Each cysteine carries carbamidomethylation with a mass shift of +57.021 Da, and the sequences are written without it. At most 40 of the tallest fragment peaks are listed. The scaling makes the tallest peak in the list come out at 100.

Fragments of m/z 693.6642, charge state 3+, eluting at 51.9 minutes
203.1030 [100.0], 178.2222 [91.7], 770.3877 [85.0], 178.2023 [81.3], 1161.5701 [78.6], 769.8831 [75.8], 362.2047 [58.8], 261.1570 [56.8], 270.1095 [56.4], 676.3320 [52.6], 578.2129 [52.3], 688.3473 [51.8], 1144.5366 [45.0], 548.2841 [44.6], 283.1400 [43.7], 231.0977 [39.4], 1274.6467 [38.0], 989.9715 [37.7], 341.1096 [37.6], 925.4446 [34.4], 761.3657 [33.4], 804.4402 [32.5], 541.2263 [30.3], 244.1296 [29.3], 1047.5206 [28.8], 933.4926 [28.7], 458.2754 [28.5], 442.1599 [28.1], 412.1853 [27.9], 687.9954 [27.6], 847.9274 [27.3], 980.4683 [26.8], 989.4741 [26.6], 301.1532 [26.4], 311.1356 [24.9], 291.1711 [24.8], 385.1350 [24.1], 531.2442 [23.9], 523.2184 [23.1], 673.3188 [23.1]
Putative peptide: TEGD(-h2o)GVYTLNNEKQWTNK, fairly high
PTMs: dehydration on D4
Elemental formula: C90H135N25O32
Calculated mass: 2077.9705 Da
Error: +0.1 ppm
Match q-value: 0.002
Annotated peaks:
203.1030,a2
231.0977,b2
244.1296,y2-NH3
261.1570,y2
270.1095,b3-H2O
311.1356,GD(-h2o)GV internal
341.1096,EGD(-h2o)G internal
362.2047,y3
385.1350,b4
442.1599,b5
523.2184,b6-H2O
541.2263,b6
548.2841,y4
676.3320,y5
687.9954,prec-NH3 3+
688.3473,y11 2+
761.3657,y12-NH3 2+
769.8831,y12 2+
770.3877,y12 2+ iso1
804.4402,y6
847.9274,y14 2+
933.4926,y7
980.4683,y17-H2O 2+
989.4741,y17 2+
989.9715,y17 2+ iso1
1047.5206,y8
1144.5366,y9-NH3
1161.5701,y9
1274.6467,y10

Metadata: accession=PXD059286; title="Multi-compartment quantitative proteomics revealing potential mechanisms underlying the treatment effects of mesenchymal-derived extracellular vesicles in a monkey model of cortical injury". The sample is from Macaca mulatta. Sample conditions: material: depleted plasma; health: cortical injury of primary motor cortex; time: 14 days after injury (before second infusion). Enzymatic digestion was performed using trypsin. Instrument used: Orbitrap Fusion Lumos. Fragmentation used: HCD.